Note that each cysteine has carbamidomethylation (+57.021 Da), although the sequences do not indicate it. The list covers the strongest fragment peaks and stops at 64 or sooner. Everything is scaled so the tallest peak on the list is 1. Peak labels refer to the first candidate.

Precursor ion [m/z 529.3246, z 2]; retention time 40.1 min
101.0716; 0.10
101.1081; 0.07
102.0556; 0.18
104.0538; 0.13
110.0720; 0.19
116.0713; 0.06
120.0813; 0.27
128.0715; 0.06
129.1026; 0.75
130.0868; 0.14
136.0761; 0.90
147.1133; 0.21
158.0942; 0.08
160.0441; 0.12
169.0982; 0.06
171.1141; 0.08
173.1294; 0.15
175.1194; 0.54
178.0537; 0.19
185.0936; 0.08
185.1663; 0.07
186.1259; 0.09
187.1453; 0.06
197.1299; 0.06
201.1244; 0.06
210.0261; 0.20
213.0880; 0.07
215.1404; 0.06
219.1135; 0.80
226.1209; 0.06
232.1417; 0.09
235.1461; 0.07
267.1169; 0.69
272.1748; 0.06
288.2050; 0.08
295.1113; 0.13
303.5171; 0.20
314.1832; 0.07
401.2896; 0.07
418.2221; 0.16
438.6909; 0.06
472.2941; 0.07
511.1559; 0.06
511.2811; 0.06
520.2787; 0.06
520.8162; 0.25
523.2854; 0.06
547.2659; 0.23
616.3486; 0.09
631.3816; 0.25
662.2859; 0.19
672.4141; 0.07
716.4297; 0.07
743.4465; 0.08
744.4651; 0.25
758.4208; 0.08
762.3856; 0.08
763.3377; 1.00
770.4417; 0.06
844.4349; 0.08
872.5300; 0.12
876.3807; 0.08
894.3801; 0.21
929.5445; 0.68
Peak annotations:
m/z 175.1194: y1
m/z 288.2050: y2
m/z 401.2896: y3
m/z 631.3816: y5
m/z 744.4651: y6
m/z 872.5300: y7
m/z 929.5445: y8
m/z 186.1259: b2
m/z 314.1832: b3
m/z 770.4417: b7
m/z 158.0942: y1-NH3
m/z 169.0982: b2-NH3
m/z 511.2811: b5-NH3
m/z 101.1081: a1
m/z 520.8162: p-NH3++
m/z 101.0716: Q immonium
m/z 102.0556: E immonium
Sequences that fit: {"KGQLTEILR": "near certain, 99%"}
Formula: C46H84N14O14 | Error: +5.2 ppm | Backbone bonds with an ion: 7 of 8 | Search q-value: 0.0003 | Neutral mass: 1056.635 Da

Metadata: The sample analysed here came from Cohnella sp. A xanthan-degrading Cohnella sp. isolate from spoiled food thickener was grown on LB, glucose mineral medium or xanthan mineral medium. Culture supernatant secretomes (three biological replicates per medium) were compared by label-free proteomics to find xanthan-induced enzymes, leading to the xanthanase CspXan9 and its novel CBM66 xanthan-binding module. Sample conditions: strain: 56 VKM B-36720; genome: JAZDQE000000000; material: culture supernatant (secretome); extract: in-gel tryptic digest. Digestion: trypsin. The instrument was Q Exactive HF, and the fragmentation method was HCD.